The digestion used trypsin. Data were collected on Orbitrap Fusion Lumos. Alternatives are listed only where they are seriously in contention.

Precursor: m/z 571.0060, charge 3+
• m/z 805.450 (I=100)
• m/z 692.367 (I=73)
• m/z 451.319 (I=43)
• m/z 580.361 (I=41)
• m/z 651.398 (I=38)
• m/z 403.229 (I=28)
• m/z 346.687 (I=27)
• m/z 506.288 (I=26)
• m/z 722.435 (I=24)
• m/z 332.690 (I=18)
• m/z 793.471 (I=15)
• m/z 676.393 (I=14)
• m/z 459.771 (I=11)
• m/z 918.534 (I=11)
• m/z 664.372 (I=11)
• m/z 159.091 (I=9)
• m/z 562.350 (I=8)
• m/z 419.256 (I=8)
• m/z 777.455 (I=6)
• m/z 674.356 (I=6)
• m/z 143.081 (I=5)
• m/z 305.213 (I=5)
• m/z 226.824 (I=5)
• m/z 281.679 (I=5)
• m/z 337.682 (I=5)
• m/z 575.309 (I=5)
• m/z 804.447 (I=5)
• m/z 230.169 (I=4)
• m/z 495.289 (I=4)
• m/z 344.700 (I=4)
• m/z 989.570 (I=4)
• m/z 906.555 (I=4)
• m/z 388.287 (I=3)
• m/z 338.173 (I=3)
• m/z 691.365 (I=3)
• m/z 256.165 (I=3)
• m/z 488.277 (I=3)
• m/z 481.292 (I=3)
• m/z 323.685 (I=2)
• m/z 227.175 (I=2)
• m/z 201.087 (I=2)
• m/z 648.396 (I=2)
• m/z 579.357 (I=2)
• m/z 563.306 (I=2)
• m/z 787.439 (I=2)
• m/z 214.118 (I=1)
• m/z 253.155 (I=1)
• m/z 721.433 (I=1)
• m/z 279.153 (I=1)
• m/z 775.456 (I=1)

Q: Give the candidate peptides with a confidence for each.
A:
* (tmtpro)-NSWLLAAAEK(tmtpro) - near certain, 99%

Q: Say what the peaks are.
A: b4 805.450, b3 692.367, y1 451.319, y2 580.361, y3 651.398, b2 506.288, y4 722.435, y5 793.471, b5 918.534, a3 664.372, immonium W 159.091, y2-H2O 562.350, b1 419.256, a4 777.455, b3-H2O 674.356, int AA 143.081, cleaved tag 305.213, y2-H2O^2+ 281.679, b6 989.570, y6 906.555, int LAA 256.165, b2-H2O 488.277, int LL 227.175, int AE 201.087, b4-H2O 787.439, int AAA 214.118, y5-H2O 775.456

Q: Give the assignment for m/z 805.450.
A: The peak at m/z 805.450 belongs to b4, i.e. the first 4 residues (NSWL), charge 1+.